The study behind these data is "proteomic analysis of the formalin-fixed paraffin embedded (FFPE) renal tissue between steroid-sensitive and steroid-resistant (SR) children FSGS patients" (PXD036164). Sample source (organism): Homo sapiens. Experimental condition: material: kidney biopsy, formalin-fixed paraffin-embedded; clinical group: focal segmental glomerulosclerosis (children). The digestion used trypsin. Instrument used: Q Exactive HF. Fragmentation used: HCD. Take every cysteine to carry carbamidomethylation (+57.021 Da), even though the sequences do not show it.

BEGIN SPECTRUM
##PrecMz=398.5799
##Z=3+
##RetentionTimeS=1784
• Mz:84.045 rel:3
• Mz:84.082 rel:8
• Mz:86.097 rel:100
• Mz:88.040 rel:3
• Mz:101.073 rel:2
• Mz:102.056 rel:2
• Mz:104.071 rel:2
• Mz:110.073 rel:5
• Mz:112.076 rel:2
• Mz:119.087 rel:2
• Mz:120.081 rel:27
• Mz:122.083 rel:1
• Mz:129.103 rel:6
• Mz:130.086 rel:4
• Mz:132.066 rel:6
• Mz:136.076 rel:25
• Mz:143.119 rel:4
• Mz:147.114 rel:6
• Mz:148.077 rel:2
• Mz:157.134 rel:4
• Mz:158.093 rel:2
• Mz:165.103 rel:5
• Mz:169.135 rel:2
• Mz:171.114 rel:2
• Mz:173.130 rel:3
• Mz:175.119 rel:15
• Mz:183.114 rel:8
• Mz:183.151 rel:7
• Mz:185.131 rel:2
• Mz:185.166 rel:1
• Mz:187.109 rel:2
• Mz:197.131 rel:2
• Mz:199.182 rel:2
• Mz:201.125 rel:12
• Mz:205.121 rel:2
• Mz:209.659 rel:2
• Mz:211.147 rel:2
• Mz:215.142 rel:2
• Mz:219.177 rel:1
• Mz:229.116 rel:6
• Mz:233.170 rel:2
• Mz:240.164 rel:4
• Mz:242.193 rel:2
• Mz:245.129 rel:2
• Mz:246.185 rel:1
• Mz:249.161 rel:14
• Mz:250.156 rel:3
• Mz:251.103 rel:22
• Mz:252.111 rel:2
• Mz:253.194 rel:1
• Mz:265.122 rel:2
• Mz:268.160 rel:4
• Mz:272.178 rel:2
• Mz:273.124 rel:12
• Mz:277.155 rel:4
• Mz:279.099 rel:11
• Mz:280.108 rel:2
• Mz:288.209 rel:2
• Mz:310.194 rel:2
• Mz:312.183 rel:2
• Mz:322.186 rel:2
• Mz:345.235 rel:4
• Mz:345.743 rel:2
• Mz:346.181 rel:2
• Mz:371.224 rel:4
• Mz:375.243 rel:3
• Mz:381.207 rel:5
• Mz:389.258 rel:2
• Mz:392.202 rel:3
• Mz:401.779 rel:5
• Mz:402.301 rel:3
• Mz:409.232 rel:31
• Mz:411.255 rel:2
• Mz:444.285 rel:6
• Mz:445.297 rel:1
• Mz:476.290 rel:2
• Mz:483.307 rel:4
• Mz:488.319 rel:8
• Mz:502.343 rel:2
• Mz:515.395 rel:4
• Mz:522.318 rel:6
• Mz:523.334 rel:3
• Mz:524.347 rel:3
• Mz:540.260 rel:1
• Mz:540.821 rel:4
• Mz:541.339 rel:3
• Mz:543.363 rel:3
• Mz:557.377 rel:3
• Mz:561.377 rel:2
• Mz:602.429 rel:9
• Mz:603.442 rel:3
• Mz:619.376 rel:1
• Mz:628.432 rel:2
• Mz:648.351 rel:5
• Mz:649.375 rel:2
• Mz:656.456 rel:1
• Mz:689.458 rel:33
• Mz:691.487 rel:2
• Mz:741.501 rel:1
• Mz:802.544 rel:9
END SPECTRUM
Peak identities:
84.082  imm(K-NH3)
86.097  imm(L/I)
88.040  imm(D)
129.103  y1-H2O
130.086  y1-NH3
136.076  imm(Y)
147.114  y1
201.125  a2
229.116  b2
246.185  y2
345.235  y6^2
401.779  y7^2
444.285  internal SSLK(me2)
483.307  y8^2
515.395  y4
540.821  y9^2
602.429  y5
689.458  y6
802.544  y7
Top hit: LDYLSSLK(me2)VK (prob. 0.85)
Matched intensity: 43%
Bond coverage: 8 of 9
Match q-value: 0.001
Measured neutral mass: 1192.718 Da
Order not fixed by the main ion series: L7-K8